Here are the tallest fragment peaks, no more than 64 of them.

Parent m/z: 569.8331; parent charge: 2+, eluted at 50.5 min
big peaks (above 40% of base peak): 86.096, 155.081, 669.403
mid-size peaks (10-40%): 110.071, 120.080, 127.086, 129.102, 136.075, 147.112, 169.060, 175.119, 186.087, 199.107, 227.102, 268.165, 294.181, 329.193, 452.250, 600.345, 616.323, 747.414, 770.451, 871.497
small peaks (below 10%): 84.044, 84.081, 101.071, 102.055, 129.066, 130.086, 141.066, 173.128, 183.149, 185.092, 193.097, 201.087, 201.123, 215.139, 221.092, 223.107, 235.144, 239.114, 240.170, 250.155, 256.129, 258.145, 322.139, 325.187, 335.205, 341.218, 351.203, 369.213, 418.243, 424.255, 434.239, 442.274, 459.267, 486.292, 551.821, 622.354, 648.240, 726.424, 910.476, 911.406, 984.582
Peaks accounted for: y1 = 175.119 | y5 = 459.267 | y7 = 669.403 | y7 2+ = 335.205 | y8 = 770.451 | y9 = 871.497 | y10 = 984.582 | b2 = 155.081 | b3 = 268.165 | b4 = 369.213 | b3-H2O = 250.155 | b4-H2O = 351.203 | b5-H2O = 452.250 | a2 = 127.086 | a3 = 240.170 | a4 = 341.218 | internal TP = 199.107 | internal LT = 215.139 | internal PLGG = 325.187 | imm(L/I) = 86.096
Candidate: GPLTTPLGGGIR
Assignment confidence: high
Could also be: none
Modified residues: none
Elemental formula: C50H87N15O15
Monoisotopic mass: 1137.6506 Da
Share of listed intensity explained: 48%
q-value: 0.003
Precursor neutral mass: 1137.652 Da
Order not shown by the fragments: G1-P2, P6-L7, G8-I11

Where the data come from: Sample details: organism: Aurantiochytrium limacinum; strain: ATCC MYA-1381. For digestion, trypsin was used. The mass spectrometer used was Orbitrap Fusion Lumos, with HCD as the fragmentation method.